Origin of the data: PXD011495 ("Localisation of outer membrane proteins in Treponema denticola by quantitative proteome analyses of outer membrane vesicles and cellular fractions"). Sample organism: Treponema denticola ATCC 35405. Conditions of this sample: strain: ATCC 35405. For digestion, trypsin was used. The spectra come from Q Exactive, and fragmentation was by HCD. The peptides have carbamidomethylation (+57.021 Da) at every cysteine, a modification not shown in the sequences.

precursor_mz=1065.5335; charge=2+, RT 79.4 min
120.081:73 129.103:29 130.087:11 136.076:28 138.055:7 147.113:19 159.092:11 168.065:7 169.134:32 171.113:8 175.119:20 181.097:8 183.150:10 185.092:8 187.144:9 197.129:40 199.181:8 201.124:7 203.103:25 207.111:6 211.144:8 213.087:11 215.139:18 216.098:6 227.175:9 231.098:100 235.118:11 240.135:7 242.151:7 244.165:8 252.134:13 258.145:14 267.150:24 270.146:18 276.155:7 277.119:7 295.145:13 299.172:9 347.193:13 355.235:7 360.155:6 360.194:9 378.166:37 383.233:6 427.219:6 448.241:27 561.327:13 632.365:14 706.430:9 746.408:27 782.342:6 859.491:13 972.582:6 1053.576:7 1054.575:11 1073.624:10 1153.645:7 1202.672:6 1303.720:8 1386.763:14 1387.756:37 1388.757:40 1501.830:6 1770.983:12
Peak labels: y1 +K at 147.113, y2 +E at 276.155, y3 +A at 347.193, y4 +T at 448.241, y5 +L at 561.327, y6 +A at 632.365, y7 +N at 746.408, y8 +I at 859.491, y9 +L at 972.582, y10 +T at 1073.624, y11 +E at 1202.672, y12 +T at 1303.720, b2 +TE at 231.098, b3 +F at 378.166, y1-H2O at 129.103, y1-NH3 at 130.087, y2-H2O at 258.145, b2-H2O at 213.087, b3-H2O at 360.155, a2 at 203.103, internal TL-CO at 187.144, internal TL-H2O at 197.129, internal LI-CO at 199.181, internal TL at 215.139, internal SQ at 216.098, internal LI at 227.175, internal FF-CO at 267.150, internal EF at 277.119, internal FF at 295.145, internal INA at 299.172, immonium F at 120.081
Hits:
  TEFFSSQTETLINALTAEK	99%
Mods: none | Bond coverage: 14 of 18 | Measured neutral mass: 2129.052 Da